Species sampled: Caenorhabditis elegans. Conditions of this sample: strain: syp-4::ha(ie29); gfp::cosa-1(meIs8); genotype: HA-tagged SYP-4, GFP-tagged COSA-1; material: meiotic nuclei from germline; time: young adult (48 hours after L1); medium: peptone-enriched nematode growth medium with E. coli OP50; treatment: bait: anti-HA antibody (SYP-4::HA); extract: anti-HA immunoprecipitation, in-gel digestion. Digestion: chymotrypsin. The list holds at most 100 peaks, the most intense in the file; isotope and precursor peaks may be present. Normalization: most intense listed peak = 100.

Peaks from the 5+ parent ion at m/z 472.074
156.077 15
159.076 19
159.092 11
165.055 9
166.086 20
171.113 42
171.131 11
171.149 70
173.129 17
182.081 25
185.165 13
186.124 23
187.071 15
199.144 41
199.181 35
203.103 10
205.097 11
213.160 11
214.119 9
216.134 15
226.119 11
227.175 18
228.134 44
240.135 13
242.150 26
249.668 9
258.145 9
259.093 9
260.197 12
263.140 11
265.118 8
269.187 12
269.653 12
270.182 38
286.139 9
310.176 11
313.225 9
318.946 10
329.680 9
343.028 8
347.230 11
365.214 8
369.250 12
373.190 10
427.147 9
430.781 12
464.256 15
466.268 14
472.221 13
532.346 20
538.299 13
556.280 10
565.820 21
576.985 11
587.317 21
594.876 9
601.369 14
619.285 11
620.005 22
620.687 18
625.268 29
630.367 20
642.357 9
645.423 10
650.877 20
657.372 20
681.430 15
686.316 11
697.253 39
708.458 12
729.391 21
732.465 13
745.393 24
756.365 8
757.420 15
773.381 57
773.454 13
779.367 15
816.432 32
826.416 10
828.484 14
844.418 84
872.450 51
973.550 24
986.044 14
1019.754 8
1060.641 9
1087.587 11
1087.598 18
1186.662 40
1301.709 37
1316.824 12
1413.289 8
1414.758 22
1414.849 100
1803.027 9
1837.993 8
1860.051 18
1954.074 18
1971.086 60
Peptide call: VVAVQGEEEVKKAEKSIGKSKL, high
Mods: none | Backbone bonds with an ion: 15 of 21 | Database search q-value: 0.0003 | Source protein: DNA polymerase V (CELE_K04C2.2, Q21210) | Location: 459-480 | Order not fixed by the main ion series: A13-E14, G18-K19, K21-L22
Ion assignments: a2 (171.149) | b2 (199.144) | internal SIG-H2O (240.135) | internal SIG (258.145) | y2 (260.197) | b3 (270.182) | y3 (347.230) | b4 (369.250) | y8^2+ (430.781) | y5 (532.346) | y11^2+ (594.876) | y17^3+ (620.687) | y6 (645.423) | y13^2+ (708.458) | y7 (732.465) | y15-H2O^2+ (828.484) | y18-NH3^2+ (986.044) | y10 (1060.641) | y12 (1316.824) | y16 (1803.027) | y17 (1860.051) | y18-NH3 (1971.086)